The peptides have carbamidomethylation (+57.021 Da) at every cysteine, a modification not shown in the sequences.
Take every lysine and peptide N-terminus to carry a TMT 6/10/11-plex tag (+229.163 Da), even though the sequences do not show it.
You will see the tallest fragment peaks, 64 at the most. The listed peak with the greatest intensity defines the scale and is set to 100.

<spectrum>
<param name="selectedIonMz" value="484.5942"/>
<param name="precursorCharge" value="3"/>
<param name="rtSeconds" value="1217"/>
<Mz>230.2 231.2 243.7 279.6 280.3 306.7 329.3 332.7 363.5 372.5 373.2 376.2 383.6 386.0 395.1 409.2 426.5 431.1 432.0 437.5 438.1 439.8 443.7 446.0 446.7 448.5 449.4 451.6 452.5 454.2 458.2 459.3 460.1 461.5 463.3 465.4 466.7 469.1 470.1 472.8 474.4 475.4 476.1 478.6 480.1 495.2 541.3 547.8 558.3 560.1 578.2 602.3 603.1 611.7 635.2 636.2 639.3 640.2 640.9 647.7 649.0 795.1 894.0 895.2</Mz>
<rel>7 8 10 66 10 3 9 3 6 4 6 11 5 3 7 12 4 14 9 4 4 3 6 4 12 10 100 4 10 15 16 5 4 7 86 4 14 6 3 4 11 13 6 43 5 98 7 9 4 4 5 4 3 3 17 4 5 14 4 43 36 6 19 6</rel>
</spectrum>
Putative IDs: {"RGN(deam)VCGDSK": "98%"}
Mods: deamidation on N3; Precursor mass error: +0.2 ppm; Intensity explained: 40%; Bonds covered: 6 of 8; Protein match: Elongation factor 1-alpha 2 (Eef1a2, P62631); Protein's organism: Mus musculus; Measured neutral mass: 1450.761 Da; Stretches of unproven order: R1-N3
Matched peaks:
  279.6 b3(2+)
  329.3 b4(2+)
  376.2 y1
  409.2 b5(2+)
  463.3 y2
  478.6 precursor-H2O(3+)
  495.2 b7(2+)
  558.3 b3
  578.2 y3
  635.2 y4
  636.2 y4 M+1

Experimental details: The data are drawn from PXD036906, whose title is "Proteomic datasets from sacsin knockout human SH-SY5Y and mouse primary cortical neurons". The material is from Mus musculus. The proteins had been digested by trypsin. Method used for fragmentation: CID. The fragment scans are low resolution (about ±0.5 m/z).